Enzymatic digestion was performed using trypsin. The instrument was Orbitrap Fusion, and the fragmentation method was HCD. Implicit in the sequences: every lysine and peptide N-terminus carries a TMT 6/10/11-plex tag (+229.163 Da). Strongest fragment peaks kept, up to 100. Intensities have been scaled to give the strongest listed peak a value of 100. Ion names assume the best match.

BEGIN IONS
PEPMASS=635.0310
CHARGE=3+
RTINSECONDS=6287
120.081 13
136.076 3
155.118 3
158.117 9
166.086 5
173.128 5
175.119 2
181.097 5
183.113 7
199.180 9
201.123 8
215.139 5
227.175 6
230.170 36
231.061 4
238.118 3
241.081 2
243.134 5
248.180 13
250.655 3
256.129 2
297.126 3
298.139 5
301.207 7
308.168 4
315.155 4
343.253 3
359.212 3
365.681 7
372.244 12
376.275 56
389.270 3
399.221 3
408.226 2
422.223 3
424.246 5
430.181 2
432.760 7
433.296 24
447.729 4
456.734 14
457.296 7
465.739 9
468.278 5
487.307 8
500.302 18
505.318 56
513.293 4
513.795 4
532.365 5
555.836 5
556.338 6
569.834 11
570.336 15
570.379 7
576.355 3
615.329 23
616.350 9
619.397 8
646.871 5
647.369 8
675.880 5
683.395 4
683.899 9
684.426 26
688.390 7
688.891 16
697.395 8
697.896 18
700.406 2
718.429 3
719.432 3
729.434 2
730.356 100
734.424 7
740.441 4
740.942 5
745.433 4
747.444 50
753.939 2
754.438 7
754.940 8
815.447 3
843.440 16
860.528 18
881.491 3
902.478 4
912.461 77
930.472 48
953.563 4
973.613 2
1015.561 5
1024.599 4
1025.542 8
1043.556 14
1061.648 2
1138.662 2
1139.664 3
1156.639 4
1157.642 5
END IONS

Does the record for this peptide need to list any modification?
Negative.

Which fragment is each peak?
376.275 y1
505.318 y2
747.444 y4
860.528 y5
973.613 y6
487.307 y6++
301.207 b1
372.244 b2
500.302 b3
615.329 b4
730.356 b5
843.440 b6
930.472 b7
1043.556 b8
1156.639 b9
616.350 y3-H2O
729.434 y4-H2O
912.461 b7-H2O
1025.542 b8-H2O
815.447 a6
902.478 a7
1015.561 a8
173.128 int IS-CO
183.113 int IS-H2O
199.180 int IL-CO
201.123 int IS
215.139 int LE-CO
227.175 int IL
231.061 int DD
243.134 int LE
230.170 intact tag

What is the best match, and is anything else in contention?
AAQDDISILLEEK, 0.99

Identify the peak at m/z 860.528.
m/z 860.528: y5, the last 5 residues (LLEEK), charge 1+.

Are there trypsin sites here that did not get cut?
No site was missed.